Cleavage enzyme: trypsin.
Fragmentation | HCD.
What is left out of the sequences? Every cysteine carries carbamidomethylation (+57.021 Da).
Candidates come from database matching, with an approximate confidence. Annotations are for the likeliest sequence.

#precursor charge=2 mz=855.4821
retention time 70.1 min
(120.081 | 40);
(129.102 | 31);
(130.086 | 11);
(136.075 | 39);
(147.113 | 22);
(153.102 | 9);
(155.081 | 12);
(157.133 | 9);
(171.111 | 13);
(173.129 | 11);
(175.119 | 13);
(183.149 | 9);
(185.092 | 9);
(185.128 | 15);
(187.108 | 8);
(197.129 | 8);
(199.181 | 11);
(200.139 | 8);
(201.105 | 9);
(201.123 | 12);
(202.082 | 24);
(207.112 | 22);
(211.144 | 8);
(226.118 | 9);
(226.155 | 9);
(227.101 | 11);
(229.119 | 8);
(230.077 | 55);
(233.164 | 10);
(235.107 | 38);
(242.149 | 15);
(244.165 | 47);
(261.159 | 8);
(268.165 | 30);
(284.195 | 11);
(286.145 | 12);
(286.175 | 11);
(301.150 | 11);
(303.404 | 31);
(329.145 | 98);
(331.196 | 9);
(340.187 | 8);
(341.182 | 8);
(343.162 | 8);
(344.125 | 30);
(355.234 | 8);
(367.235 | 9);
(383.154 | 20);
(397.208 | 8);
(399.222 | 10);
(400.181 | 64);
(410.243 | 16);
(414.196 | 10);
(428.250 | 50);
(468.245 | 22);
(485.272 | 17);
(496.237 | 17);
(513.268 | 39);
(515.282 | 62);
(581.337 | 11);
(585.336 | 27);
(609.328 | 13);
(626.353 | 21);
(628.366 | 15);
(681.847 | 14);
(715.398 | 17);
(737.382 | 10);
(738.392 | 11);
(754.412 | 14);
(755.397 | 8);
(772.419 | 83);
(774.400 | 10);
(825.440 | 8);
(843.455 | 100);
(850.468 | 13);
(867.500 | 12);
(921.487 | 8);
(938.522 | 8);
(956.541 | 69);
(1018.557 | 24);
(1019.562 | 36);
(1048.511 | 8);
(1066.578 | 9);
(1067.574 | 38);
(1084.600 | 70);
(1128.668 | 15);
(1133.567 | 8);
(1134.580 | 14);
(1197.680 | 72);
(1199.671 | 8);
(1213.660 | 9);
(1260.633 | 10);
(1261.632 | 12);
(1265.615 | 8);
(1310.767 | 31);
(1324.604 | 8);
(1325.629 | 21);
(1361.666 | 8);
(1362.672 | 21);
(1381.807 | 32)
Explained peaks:
129.102	y1-H2O
130.086	y1-NH3
147.113	y1
157.133	internal AL-CO
171.111	internal VA
173.129	internal SI-CO
185.092	internal SP
185.128	internal AL
201.123	internal SI
202.082	a2
226.155	y2-H2O
230.077	b2
242.149	internal LQ
244.165	y2
284.195	internal VAL
301.150	a3
329.145	b3
331.196	y3
355.234	internal LLQ
383.154	b4-NH3
399.222	internal DVAL
400.181	b4
410.243	y4-H2O
428.250	y4
485.272	a5
496.237	b5-NH3
513.268	b5
515.282	y5
609.328	b6-NH3
626.353	b6
628.366	y6
715.398	y7
737.382	b7-NH3
754.412	b7
755.397	y8-NH3
772.419	y8
825.440	y9-H2O
843.455	y9
850.468	b8-NH3
867.500	b8
938.522	b9
956.541	y10
1066.578	y11-H2O
1067.574	y11-NH3
1084.600	y11
1197.680	y12
1310.767	y13
1381.807	y14
Rank 1: NDVALLQLAGSISPSPK (0.90)
Calculated monoisotopic mass: 1708.9359 Da | Mass error: +8.0 ppm | Backbone bonds with an ion: 15 of 16 | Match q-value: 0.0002 | Precursor neutral mass: 1708.950 Da | Residues whose order the peaks leave open: N1-D2